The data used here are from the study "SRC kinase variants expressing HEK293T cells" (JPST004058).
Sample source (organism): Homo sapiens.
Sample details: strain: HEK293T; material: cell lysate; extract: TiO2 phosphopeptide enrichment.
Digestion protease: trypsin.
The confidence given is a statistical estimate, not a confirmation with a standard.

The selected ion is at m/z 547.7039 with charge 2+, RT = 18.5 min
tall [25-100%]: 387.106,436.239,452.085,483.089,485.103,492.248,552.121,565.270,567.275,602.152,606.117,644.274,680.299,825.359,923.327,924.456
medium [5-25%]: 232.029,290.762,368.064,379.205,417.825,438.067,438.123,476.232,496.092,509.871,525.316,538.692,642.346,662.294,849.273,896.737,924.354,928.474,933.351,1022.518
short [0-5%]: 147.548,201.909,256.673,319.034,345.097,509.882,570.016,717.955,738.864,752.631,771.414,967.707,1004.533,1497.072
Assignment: GNY[+79.9663]DEGFGR
How sure: secure, 99%
Modifications: phosphorylation on Y3
Chemical formula: C43H60N13O19P
Monoisotopic mass: 1093.3866 Da
Protein: LIM domain-containing protein 2 (LIMD2, Q9BT23)
Protein's organism: Homo sapiens
Order not shown by the fragments: G1-N2, E5-G6, F7-R9
Matched peaks: y3 at 379.205, a3 at 387.106, prec-H2O^2 at 538.692, y5 at 565.270, internal-NY[+79.9663]DE at 602.152, y6-H2O at 662.294, y6 at 680.299, y7 at 923.327